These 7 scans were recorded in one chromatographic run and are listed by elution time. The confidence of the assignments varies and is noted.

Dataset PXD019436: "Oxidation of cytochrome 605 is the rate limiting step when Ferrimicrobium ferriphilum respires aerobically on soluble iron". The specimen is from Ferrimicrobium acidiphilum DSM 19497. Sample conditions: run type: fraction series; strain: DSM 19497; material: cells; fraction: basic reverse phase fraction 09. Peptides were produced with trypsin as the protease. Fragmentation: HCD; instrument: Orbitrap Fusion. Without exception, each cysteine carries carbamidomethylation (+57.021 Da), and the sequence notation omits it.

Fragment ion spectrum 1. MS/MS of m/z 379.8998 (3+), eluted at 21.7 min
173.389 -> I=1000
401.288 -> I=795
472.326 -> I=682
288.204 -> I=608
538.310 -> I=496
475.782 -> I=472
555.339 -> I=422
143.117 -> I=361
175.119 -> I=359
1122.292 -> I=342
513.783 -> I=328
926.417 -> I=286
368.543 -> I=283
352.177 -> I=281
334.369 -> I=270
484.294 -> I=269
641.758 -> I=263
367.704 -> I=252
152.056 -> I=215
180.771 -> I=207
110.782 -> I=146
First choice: GLRPNQALIR
Confidence: 0.99
Chemical formula: C49H88N18O13 | Mass error: -0.2 ppm | Matched intensity: 48% | Protein match: Glutathione transport system permease protein GsiC (gsiC2, A0A0D8FQU3) | Position in protein: 242-251 | Measured neutral mass: 1136.678 Da | Stretches of unproven order: G1-L2, R3-N5
Assigned peaks:
| m/z | ion |
|---|---|
| 401.288 | y3+ |
| 472.326 | y4+ |
| 288.204 | y2+ |
| 538.310 | b5+ |
| 475.782 | y8-NH3++ |
| 143.117 | a2+ |
| 175.119 | y1+ |
| 484.294 | y8++ |

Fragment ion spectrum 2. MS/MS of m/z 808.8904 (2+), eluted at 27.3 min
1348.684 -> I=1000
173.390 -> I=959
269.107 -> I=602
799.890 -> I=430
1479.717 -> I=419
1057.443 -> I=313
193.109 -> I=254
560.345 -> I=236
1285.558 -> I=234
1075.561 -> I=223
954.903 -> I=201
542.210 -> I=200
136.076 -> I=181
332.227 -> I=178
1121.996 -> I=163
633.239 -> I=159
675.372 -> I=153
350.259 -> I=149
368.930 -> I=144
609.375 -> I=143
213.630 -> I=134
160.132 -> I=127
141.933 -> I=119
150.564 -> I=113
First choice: HMGTDWTIDIDGKK
Confidence: 0.90
Chemical formula: C70H109N19O23S | Mass error: -0.1 ppm | Matched intensity: 58% | Protein match: Chaperone protein DnaK (dnaK, A0A0D8FY77) | Position in protein: 72-85 | Measured neutral mass: 1615.766 Da | Stretches of unproven order: G3-D5, W6-I8, I10-D11, G12-K14
Assigned peaks:
| m/z | ion |
|---|---|
| 1348.684 | y12+ |
| 269.107 | b2+ |
| 799.890 | prec-H2O++ |
| 1479.717 | y13+ |
| 1057.443 | b9+ |
| 560.345 | y5+ |
| 1285.558 | b11+ |
| 1075.561 | y9+ |
| 542.210 | b5+ |
| 332.227 | y3+ |
| 675.372 | y6+ |

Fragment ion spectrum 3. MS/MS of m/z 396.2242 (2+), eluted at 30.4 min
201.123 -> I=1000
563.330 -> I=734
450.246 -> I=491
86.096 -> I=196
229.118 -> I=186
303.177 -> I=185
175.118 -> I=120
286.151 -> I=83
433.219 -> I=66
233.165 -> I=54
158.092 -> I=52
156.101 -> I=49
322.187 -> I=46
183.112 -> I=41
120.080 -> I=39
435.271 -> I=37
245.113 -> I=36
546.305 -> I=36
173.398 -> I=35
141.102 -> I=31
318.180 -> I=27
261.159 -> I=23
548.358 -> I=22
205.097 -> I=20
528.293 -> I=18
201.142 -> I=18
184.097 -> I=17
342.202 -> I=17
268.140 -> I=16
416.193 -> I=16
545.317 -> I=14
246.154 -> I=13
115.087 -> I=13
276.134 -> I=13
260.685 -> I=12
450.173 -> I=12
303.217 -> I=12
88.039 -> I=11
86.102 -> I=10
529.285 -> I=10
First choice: DILFGAR
Confidence: 0.99
Chemical formula: C36H58N10O10 | Mass error: +0.1 ppm | Matched intensity: 88% | Protein match: D-glycero-alpha-D-manno-heptose 1-phosphate guanylyltransferase (hddC1, A0A0D8FY61) | Position in protein: 231-237 | Measured neutral mass: 790.434 Da | Stretches of unproven order: D1-I2
Assigned peaks:
| m/z | ion |
|---|---|
| 201.123 | a2+ |
| 563.330 | y5+ |
| 450.246 | y4+ |
| 86.096 | imm. L/I |
| 229.118 | b2+ |
| 303.177 | y3+ |
| 175.118 | y1+ |
| 286.151 | y3-NH3+ |
| 433.219 | y4-NH3+ |
| 233.165 | LF-CO internal |
| 158.092 | y1-NH3+ |
| 120.080 | imm. F |
| 546.305 | y5-NH3+ |
| 318.180 | LFG internal |
| 261.159 | LF internal |
| 205.097 | FG internal |
| 342.202 | b3+ |
| 246.154 | y2+ |
| 276.134 | FGA internal |
| 88.039 | a1+ |

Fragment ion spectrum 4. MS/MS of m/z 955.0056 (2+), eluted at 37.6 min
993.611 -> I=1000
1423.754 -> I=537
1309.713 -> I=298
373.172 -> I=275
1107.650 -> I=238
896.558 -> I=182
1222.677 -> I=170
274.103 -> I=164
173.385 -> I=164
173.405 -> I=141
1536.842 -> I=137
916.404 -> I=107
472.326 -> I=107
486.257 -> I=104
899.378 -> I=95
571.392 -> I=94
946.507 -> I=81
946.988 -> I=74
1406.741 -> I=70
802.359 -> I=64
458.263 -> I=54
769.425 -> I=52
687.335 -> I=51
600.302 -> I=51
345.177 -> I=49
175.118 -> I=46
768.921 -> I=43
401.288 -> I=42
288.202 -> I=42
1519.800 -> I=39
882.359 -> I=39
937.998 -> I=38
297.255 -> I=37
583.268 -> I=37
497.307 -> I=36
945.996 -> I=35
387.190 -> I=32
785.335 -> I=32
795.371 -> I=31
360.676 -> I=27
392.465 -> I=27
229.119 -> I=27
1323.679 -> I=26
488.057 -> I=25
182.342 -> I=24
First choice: SGEVINSDNPPEVVALLR
Confidence: 0.99
Chemical formula: C82H137N23O29 | Mass error: +0.7 ppm | Matched intensity: 85% | Protein match: WYL domain-containing protein (FEAC_01730, A0A0D8FYD0) | Position in protein: 482-499 | Measured neutral mass: 1907.997 Da | Stretches of unproven order: S1-E3, P11-V13
Assigned peaks:
| m/z | ion |
|---|---|
| 993.611 | y9+ |
| 1423.754 | y13+ |
| 1309.713 | y12+ |
| 373.172 | b4+ |
| 1107.650 | y10+ |
| 896.558 | y8+ |
| 1222.677 | y11+ |
| 274.103 | b3+ |
| 1536.842 | y14+ |
| 916.404 | b9+ |
| 472.326 | y4+ |
| 486.257 | b5+ |
| 899.378 | b9-NH3+ |
| 571.392 | y5+ |
| 1406.741 | y13-NH3+ |
| 802.359 | b8+ |
| 458.263 | a5+ |
| 769.425 | y14++ isotope |
| 687.335 | b7+ |
| 600.302 | b6+ |
| 345.177 | a4+ |
| 175.118 | y1+ |
| 768.921 | y14++ |
| 401.288 | y3+ |
| 288.202 | y2+ |
| 1519.800 | y14-NH3+ |
| 583.268 | b6-NH3+ |
| 497.307 | y9++ |
| 945.996 | prec-H2O++ |
| 785.335 | b8-NH3+ |
| 229.119 | EV internal |

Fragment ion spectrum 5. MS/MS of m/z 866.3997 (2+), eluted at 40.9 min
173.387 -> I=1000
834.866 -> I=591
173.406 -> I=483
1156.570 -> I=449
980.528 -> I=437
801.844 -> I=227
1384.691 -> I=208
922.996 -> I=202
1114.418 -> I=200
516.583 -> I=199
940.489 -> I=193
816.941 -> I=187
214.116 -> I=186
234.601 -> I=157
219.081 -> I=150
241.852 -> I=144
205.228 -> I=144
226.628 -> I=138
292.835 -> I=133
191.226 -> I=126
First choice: M(+15.99)AEDLTDYFEGLGVR
Confidence: 0.90
Chemical formula: C75H114N18O27S | Mass error: +1.6 ppm | Matched intensity: 18% | Protein match: UvrABC system protein B (uvrB2, A0A0D8FUI3) | Position in protein: 455-469 | Measured neutral mass: 1730.785 Da | Stretches of unproven order: M1-A2, D4-L5, T6-D7, Y8-R15
Assigned peaks:
| m/z | ion |
|---|---|
| 1156.570 | y10+ |
| 1384.691 | y12+ |
| 940.489 | y8+ |
| 219.081 | b2+ |

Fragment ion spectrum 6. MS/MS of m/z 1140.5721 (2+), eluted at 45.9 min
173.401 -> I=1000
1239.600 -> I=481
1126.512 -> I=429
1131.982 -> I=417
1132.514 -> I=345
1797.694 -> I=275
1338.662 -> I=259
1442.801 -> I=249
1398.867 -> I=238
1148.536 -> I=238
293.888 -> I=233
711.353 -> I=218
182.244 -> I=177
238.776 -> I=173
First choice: DLSELGVEVVLSEQAYSAGTGR
Confidence: 0.60
Measured neutral mass: 2279.130 Da
Assigned peaks:
| m/z | ion |
|---|---|
| 1239.600 | y12+ |
| 1126.512 | y11+ |
| 1338.662 | y13+ |
| 711.353 | y7+ |

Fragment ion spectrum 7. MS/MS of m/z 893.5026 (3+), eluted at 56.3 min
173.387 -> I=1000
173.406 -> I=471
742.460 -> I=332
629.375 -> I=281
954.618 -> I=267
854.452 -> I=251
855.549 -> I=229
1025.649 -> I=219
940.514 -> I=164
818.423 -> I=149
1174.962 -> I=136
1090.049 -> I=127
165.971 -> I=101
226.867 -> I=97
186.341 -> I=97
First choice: VLEAGSLAQAPAIEAMTAVLLNINLR
Confidence: 0.60
Measured neutral mass: 2677.486 Da
Assigned peaks:
| m/z | ion |
|---|---|
| 742.460 | y6+ |
| 629.375 | y5+ |
| 954.618 | y8+ |
| 855.549 | y7+ |
| 1025.649 | y9+ |
| 940.514 | b10+ |